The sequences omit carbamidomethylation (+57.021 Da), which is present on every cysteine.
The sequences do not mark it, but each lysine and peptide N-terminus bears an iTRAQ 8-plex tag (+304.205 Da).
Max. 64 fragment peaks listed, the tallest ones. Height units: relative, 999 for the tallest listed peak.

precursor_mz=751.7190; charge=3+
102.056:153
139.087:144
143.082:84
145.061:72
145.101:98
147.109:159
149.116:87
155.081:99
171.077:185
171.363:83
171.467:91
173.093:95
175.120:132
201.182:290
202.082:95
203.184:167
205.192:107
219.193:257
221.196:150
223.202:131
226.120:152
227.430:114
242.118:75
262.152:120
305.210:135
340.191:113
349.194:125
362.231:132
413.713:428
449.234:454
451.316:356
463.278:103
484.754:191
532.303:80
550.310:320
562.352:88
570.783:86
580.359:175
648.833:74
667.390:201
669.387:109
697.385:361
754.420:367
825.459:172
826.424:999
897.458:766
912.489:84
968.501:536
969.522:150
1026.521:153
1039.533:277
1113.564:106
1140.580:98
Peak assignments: 826.424 b(5), 897.458 b(6), 968.501 b(7), 754.420 y(4), 697.385 b(4), 451.316 y(1), 550.310 b(3), 1039.533 b(8), 667.390 y(3), 580.359 y(2), 825.459 y(5), 102.056 immonium E, 1026.521 y(8), 969.522 y(7), 305.210 whole tag, 362.231 b(1), 669.387 a(4), 1113.564 y(9), 463.278 b(2), 155.081 int(AT-H2O), 1140.580 b(9), 173.093 int(AT), 202.082 int(SGG), 562.352 y(2)-H2O, 912.489 y(6), 143.082 int(AA), 532.303 b(3)-H2O, 145.061 int(SG)
Suggested sequence: GTSFEAAATSGGSASSEK
How sure: 0.99
Mods: only the fixed ones
Chemical formula: C80[13C]14H153N25[15N]2O36
Monoisotopic mass: 2252.1382 Da
Intensity explained: 61%
Bond coverage: 17 of 17
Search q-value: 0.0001
Neutral mass: 2252.135 Da

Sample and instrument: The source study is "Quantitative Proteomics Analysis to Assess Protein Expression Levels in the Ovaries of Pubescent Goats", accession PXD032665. The biological source of the sample is Capra hircus. Conditions of this sample: strain: Anhui white goat; material: ovary; itraq mix: prepubertal and pubertal ovaries. Digest: trypsin. The data come from Q Exactive HF.